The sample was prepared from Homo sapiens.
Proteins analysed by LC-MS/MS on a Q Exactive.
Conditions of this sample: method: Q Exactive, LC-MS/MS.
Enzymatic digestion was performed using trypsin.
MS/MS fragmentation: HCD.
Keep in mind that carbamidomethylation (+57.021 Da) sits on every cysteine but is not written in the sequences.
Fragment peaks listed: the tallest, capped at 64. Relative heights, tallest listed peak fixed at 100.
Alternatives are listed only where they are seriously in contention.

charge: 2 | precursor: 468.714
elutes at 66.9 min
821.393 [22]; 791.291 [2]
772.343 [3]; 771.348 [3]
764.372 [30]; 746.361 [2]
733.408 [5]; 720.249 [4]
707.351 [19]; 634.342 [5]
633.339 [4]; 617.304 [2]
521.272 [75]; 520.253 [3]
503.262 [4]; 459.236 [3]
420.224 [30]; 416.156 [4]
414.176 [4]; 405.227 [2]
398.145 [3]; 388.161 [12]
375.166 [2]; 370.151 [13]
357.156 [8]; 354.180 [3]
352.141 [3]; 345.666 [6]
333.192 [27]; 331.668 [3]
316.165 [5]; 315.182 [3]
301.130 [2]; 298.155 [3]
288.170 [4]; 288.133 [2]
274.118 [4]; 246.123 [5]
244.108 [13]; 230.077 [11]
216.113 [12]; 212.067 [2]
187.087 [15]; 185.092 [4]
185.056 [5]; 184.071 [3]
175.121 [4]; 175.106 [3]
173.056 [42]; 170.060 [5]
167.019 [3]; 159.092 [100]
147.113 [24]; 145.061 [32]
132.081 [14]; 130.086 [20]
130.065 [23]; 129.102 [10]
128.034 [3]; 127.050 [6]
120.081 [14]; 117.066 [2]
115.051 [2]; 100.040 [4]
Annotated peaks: 115.051 (internal GG) | 129.102 (y1-H2O) | 130.086 (y1-NH3) | 145.061 (a2) | 147.113 (y1) | 159.092 (imm. W) | 173.056 (b2) | 212.067 (b3-H2O) | 216.113 (internal GW-CO) | 230.077 (b3) | 244.108 (internal GW) | 246.123 (internal SW-CO) | 274.118 (internal SW) | 288.133 (internal WT) | 301.130 (internal GGW) | 315.182 (y2-H2O) | 316.165 (y2-NH3) | 333.192 (y2) | 345.666 (y5-NH3++) | 354.180 (y5++) | 357.156 (internal WTS-H2O) | 375.166 (internal WTS) | 388.161 (a4) | 398.145 (b4-H2O) | 416.156 (b4) | 420.224 (y3) | 503.262 (y4-H2O) | 521.272 (y4) | 707.351 (y5) | 746.361 (y6-H2O) | 764.372 (y6) | 821.393 (y7)
Top hit: N[Deamidated]GGWTSWK
Match confidence: 99%
Molecular formula: C43H57N11O13
Theoretical neutral mass: 935.4137 Da
Matched intensity: 75%
Bonds covered: 7 of 7
Stretches of unproven order: none